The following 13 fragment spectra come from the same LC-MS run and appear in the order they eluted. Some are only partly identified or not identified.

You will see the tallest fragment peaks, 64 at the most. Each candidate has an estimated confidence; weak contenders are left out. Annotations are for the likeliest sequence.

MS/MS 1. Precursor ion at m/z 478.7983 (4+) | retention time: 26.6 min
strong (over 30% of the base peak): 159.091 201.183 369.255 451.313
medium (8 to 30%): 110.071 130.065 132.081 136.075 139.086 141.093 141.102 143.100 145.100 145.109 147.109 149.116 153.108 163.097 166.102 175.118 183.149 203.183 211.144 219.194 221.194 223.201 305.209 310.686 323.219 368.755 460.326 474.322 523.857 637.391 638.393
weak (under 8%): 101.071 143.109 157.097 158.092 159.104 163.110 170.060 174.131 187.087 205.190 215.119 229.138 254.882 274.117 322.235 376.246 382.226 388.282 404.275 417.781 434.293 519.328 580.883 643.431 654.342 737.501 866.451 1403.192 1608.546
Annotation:
ion	m/z
immonium W	159.091
intact tag	305.209
y2-NH3++	310.686
b1++	369.255
b2++	417.781
y1	451.313
b3++	474.322
b4++	523.857
b6++	580.883
y2	637.391
b7++	638.393
b1	737.501
y5	866.451
Putative peptide: (itraq8)-K(itraq8)PIVGGN(deam)WK(itraq8)
P(correct): 90%
Theoretical neutral mass: 1911.1710 Da
Matched intensity: 41%
Cleavages seen: 7 of 8

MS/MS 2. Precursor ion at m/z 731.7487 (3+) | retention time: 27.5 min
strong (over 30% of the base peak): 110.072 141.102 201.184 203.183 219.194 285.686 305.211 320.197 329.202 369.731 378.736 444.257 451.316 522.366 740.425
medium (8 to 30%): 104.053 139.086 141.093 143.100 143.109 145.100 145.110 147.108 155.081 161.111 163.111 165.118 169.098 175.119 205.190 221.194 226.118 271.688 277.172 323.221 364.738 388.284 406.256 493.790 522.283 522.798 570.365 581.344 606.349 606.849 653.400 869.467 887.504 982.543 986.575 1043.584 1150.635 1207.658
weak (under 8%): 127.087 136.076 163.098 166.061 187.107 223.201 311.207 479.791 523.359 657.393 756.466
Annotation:
ion	m/z
immonium M	104.053
immonium H	110.072
internal GP-CO	127.087
internal PA-CO	141.102
internal GP	155.081
internal PA	169.098
internal SV	187.107
internal GPA	226.118
b2-NH3++	277.172
b2++	285.686
intact tag	305.211
b3-H2O++	320.197
b3++	329.202
b4-H2O++	369.731
b4++	378.736
b5++	444.257
y1	451.316
b6++	493.790
b2	570.365
b9++	606.349
b9++ iso1	606.849
y3	653.400
b3	657.393
y4	740.425
b4	756.466
y5	869.467
b5	887.504
y6	982.543
b6	986.575
b7	1043.584
y8	1150.635
y9	1207.658
Putative peptide: (itraq8)-KHSVMVGPALESMAK(itraq8)
P(correct): 70%
Competing matches: K(itraq8)HSVMVGPALESMAK(itraq8) - 30%

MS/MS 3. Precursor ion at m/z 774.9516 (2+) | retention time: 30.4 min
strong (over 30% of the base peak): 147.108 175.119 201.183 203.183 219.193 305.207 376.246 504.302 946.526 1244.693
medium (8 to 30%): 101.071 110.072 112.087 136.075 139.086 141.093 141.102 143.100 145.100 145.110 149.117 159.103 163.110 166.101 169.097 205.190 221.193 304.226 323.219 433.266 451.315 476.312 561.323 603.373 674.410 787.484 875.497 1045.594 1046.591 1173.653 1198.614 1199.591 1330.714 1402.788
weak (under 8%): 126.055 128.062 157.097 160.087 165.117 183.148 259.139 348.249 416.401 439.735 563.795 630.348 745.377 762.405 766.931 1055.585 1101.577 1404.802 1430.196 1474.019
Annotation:
ion	m/z
immonium Q	101.071
immonium R-NH3	112.087
y1	175.119
y2-NH3	259.139
a1	348.249
b1	376.246
a2	476.312
b2	504.302
b3	603.373
b4	674.410
y7-NH3	745.377
y7	762.405
y8	875.497
y9	946.526
y10	1045.594
y11	1173.653
Putative peptide: (itraq8)-AQVALQSASLTR
P(correct): 99%
Theoretical neutral mass: 1547.8938 Da
Matched intensity: 28%
Cleavages seen: 6 of 11
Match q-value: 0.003
Protein match: Uncharacterized protein (PCOR1329_LOCUS60932, A0ABN9VT98)
Protein positions: 555-566

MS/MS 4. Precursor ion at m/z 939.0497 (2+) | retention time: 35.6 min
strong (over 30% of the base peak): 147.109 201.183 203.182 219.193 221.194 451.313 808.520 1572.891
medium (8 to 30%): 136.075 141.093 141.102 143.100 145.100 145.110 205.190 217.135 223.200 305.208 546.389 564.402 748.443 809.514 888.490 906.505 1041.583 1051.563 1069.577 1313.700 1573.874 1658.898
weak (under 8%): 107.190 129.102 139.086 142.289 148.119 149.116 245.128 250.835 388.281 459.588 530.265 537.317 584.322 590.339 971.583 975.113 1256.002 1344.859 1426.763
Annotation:
ion	m/z
immonium Y	136.075
y1	451.313
b2	546.389
y2	564.402
b4	748.443
y4	808.520
b6-H2O	888.490
b6	906.505
y5	971.583
y6-NH3	1041.583
b7-H2O	1051.563
b7	1069.577
b9	1313.700
b10	1426.763
Putative peptide: K(itraq8)LSDASYPFLK(itraq8)
P(correct): 60%
Competing matches: (itraq8)-KLSDASYPFLK(itraq8) - 20%

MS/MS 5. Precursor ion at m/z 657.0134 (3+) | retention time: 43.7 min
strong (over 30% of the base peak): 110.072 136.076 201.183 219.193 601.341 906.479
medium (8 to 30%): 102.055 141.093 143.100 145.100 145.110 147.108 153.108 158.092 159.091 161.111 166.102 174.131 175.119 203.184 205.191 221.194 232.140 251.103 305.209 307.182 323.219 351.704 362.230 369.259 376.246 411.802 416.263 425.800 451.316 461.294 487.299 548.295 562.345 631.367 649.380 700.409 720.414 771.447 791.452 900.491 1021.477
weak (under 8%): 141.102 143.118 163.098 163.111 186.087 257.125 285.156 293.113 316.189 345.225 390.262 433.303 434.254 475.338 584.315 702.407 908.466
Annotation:
ion	m/z
immonium E	102.055
immonium Y	136.076
y1-NH3	158.092
y1	175.119
internal NA	186.087
y2	232.140
internal NAA	257.125
internal AVN	285.156
internal YE	293.113
y3	345.225
b1	362.230
y4	416.263
a2	433.303
b2	461.294
y5	487.299
b3	562.345
y6-NH3	584.315
y6	601.341
b4-H2O	631.367
b4	649.380
y7	700.409
b5-H2O	702.407
b5	720.414
y8	771.447
b6	791.452
y9	900.491
b7	906.479
Putative peptide: (itraq8)-GVTSAADYEAVNAALGR
P(correct): 99%
Theoretical neutral mass: 1968.0219 Da
Matched intensity: 47%
Cleavages seen: 16 of 16
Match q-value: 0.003
Protein match: Peridinin-chlorophyll a-binding protein (PCP, A0A2U8YM09)
Protein positions: 293-309

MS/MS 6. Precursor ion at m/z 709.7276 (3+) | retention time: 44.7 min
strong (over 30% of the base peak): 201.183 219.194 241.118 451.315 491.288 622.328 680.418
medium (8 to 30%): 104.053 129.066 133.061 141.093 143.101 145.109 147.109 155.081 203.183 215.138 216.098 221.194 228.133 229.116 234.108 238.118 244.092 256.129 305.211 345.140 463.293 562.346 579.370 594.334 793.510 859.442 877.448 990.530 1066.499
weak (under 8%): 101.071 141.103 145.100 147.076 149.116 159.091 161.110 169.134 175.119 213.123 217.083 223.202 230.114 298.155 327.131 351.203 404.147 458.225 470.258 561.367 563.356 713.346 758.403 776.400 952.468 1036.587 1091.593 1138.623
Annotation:
ion	m/z
immonium Q	101.071
immonium M	104.053
internal PG	155.081
immonium W	159.091
internal TL	215.138
internal N(deam)Q-CO	216.098
internal TQ	230.114
internal PGT-H2O	238.118
internal N(deam)Q	244.092
internal PGT	256.129
intact tag	305.211
internal TN(deam)Q	345.140
y1	451.315
a1	463.293
internal PGTLT	470.258
b1	491.288
y2-NH3	562.346
y2	579.370
a2	594.334
b2	622.328
y3	680.418
b4	776.400
y4	793.510
b5-H2O	859.442
b5	877.448
b6	990.530
y6	1036.587
Putative peptide: (itraq8)-WMPGTLTN(deam)QITQK(itraq8)
P(correct): 65%
Competing matches: (itraq8)-WMPGTLTNQ(deam)ITQK(itraq8) - 20%

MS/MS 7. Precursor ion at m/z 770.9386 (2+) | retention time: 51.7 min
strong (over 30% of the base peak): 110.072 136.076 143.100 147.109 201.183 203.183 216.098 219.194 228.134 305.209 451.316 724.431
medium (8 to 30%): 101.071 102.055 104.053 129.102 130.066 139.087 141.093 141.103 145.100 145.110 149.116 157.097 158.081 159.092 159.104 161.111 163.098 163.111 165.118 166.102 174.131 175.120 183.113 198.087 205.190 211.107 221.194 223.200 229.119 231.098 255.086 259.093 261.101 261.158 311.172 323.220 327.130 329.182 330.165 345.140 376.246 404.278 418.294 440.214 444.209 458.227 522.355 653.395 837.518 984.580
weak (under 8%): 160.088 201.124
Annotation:
ion	m/z
immonium E	102.055
immonium M	104.053
b2-NH3	211.107
b2	228.134
b3-H2O	311.172
internal NTE-H2O	327.130
b3	329.182
internal TEV	330.165
internal NTE	345.140
b4-H2O	440.214
internal NTEV	444.209
y1	451.316
b4	458.227
y2	522.355
y3	653.395
y4	724.431
y5	837.518
y6	984.580
Putative peptide: INTEVFIAMAK(itraq8)
P(correct): 99%
Theoretical neutral mass: 1539.8638 Da
Matched intensity: 26%
Cleavages seen: 9 of 10
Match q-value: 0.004
Protein match: Amine oxidase (PCOR1329_LOCUS6237, A0ABN9PY27)
Protein positions: 385-395

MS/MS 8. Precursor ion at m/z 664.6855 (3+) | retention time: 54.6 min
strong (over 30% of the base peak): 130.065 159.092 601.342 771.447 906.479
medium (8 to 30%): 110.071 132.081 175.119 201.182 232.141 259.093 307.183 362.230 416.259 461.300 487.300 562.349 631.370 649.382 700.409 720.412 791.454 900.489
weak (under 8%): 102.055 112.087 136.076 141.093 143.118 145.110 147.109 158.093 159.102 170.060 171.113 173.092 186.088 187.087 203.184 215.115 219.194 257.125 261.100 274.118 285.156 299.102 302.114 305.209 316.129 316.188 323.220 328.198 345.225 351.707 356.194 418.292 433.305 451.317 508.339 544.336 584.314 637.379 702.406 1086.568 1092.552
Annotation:
ion	m/z
immonium E	102.055
immonium R-NH3	112.087
internal AV-CO	143.118
y1-NH3	158.093
immonium W	159.092
internal AV	171.113
y1	175.119
internal NA	186.088
y2-NH3	215.115
y2	232.141
internal NAA	257.125
internal DW-CO	274.118
internal AVN	285.156
internal DW	302.114
internal WE	316.129
y3-NH3	328.198
y3	345.225
internal AVNA	356.194
y4	416.259
y5	487.300
y6-NH3	584.314
y6	601.342
y7	700.409
b4-H2O	702.406
b4	720.412
y8	771.447
b5	791.454
y9	900.489
b6	906.479
y10	1086.568
b7	1092.552
Putative peptide: (itraq8)-VTSQADWEAVNAALGR
P(correct): 99%
Theoretical neutral mass: 1991.0379 Da
Matched intensity: 63%
Cleavages seen: 12 of 15
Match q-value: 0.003
Protein match: Peridinin-chlorophyll a-binding protein (PCP, A0A2U8YM09)
Protein positions: 132-147

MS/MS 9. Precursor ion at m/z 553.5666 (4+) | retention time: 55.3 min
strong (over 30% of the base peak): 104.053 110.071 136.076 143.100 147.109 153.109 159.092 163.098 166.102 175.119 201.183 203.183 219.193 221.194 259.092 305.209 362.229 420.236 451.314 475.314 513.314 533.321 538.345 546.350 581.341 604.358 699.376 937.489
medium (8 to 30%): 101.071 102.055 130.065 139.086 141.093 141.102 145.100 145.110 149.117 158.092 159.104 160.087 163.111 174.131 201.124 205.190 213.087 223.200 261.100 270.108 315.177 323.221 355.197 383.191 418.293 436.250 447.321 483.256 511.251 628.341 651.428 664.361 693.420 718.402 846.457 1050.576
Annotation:
ion	m/z
immonium E	102.055
internal PN(deam)G	270.108
intact tag	305.209
b1	362.229
internal PN(deam)GL	383.191
a2	447.321
y1	451.314
b2	475.314
y2	538.345
b3	546.350
y3	651.428
b4	693.420
b6	937.489
Putative peptide: (itraq8)-GIAFEDVPN(deam)GLAALSK(itraq8)
P(correct): 90%
Theoretical neutral mass: 2210.2408 Da
Matched intensity: 28%
Cleavages seen: 8 of 15

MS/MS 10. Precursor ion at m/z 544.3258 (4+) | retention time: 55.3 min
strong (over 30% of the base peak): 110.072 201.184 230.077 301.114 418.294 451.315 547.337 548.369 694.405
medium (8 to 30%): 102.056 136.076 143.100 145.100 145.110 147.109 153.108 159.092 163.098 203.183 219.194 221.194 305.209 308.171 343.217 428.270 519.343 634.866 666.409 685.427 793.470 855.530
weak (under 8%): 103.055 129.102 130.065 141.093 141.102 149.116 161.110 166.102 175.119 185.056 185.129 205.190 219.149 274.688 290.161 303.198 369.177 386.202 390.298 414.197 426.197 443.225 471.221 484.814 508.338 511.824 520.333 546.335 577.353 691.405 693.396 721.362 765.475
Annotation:
ion	m/z
immonium E	102.056
immonium H	110.072
internal AI	185.129
internal N(deam)N	230.077
y2++	274.688
internal N(deam)NA	301.114
intact tag	305.209
internal GIH	308.171
y3++	343.217
a1	390.298
internal IN(deam)NA	414.197
b1	418.294
y5++	428.270
y1	451.315
y6++	484.814
y7-NH3++	511.824
a2	519.343
y7++	520.333
b2	547.337
y2	548.369
y8++	577.353
y9++	634.866
a3	666.409
y3	685.427
y10++	691.405
b3	694.405
a4	765.475
b4	793.470
y5	855.530
Putative peptide: (itraq8)-LEFVIN(deam)NAIGIHPK(itraq8)
P(correct): 75%
Competing matches: (itraq8)-LEFVINN(deam)AIGIHPK(itraq8) - 15%

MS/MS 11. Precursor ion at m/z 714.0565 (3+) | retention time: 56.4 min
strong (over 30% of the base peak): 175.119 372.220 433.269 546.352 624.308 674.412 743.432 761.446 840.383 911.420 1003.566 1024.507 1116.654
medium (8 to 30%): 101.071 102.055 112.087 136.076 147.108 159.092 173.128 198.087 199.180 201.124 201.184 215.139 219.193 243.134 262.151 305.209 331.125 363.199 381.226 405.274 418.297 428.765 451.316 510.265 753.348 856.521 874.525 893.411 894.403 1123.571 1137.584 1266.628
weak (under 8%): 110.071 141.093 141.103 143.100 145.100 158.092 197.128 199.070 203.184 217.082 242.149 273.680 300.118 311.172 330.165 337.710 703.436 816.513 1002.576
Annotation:
ion	m/z
immonium Q	101.071
immonium E	102.055
immonium R-NH3	112.087
y1-NH3	158.092
internal SI-CO	173.128
y1	175.119
internal SE-H2O	199.070
internal SI	201.124
internal IE-CO	215.139
internal SE	217.082
internal IQ	242.149
internal IE	243.134
y2	262.151
intact tag	305.209
internal SIE	330.165
internal SEN	331.125
y3	363.199
a1	405.274
b1	433.269
y4	510.265
b2	546.352
y5	624.308
b3	674.412
b4-H2O	743.432
y6	753.348
b4	761.446
y7	840.383
b5-H2O	856.521
b5	874.525
y8-H2O	893.411
y8-NH3	894.403
y8	911.420
b6	1003.566
y9	1024.507
b7	1116.654
y10	1137.584
y11	1266.628
Putative peptide: (itraq8)-QIQSIELIASENFTSR
P(correct): 75%

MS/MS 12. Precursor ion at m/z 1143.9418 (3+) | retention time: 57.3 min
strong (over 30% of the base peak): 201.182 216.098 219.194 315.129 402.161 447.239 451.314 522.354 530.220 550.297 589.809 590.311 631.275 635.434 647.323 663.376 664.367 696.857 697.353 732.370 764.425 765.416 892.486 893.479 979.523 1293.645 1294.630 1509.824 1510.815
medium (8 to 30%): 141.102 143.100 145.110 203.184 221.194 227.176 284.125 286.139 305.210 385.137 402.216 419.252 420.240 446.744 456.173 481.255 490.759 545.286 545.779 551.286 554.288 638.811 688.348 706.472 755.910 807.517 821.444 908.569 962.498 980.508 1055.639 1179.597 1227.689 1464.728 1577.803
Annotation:
ion	m/z
internal GAS	216.098
internal PAD	284.125
internal ADV	286.139
intact tag	305.210
internal QAD	315.129
internal SQAD	402.161
b1	419.252
y1	451.314
internal PADGN(deam)	456.173
y2	522.354
b2	550.297
y3	635.434
b3	663.376
y4	706.472
y12++	755.910
b4	764.425
y5	807.517
b5	821.444
b6	892.486
y6	908.569
b7-NH3	962.498
b7	979.523
y7	1055.639
y9	1227.689
b10	1293.645
y12	1510.815
Putative peptide: (itraq8)-NMITGASQADVALIMVPADGN(deam)FTTAIAK(itraq8)
P(correct): 95%
Theoretical neutral mass: 3428.8145 Da
Matched intensity: 45%
Cleavages seen: 17 of 27
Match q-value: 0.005

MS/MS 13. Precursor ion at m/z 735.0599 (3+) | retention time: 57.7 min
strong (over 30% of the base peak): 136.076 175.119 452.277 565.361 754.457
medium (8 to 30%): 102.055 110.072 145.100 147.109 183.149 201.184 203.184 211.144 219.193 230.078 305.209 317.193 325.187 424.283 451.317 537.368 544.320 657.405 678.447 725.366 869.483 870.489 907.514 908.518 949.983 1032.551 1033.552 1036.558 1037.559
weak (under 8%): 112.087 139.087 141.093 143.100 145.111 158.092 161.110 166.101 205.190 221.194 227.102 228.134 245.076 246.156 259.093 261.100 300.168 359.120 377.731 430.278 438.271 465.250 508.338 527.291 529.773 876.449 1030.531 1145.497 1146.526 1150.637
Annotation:
ion	m/z
immonium R-NH3	112.087
immonium Y	136.076
y1-NH3	158.092
y1	175.119
internal PL-CO	183.149
internal PL	211.144
internal LN	228.134
internal GGD	230.078
y2	246.156
y3-NH3	300.168
y3	317.193
internal PLN	325.187
y7++	377.731
a1	424.283
y4	430.278
internal PLNI	438.271
b1	452.277
y5-NH3	527.291
a2	537.368
y5	544.320
b2	565.361
y6	657.405
b3	678.447
y7	754.457
y8	869.483
y8 iso1	870.489
y16++	876.449
b6	907.514
b6 iso1	908.518
y9	1032.551
y9 iso1	1033.552
Putative peptide: (itraq8)-FLIGGDEIYDPLNIAAR plus a sodium ion in place of a proton (+21.982 Da), site not determined
P(correct): 90%

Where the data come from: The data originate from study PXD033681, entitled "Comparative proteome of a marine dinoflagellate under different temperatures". Taxon: Prorocentrum donghaiense. Trizol protein extraction, reduction/alkylation, trypsin digestion, C18 desalting, iTRAQ 8-plex labelling, high-pH reversed-phase fractionation, nano-LC-MS/MS on a Q Exactive. Conditions of this sample: material: cells; medium: K medium in filtered seawater (30 psu); itraq mix: 19, 22, 25 and 28 °C, two biological replicates each. Proteolytic enzyme: trypsin. How were the spectra acquired? On Q Exactive, using HCD.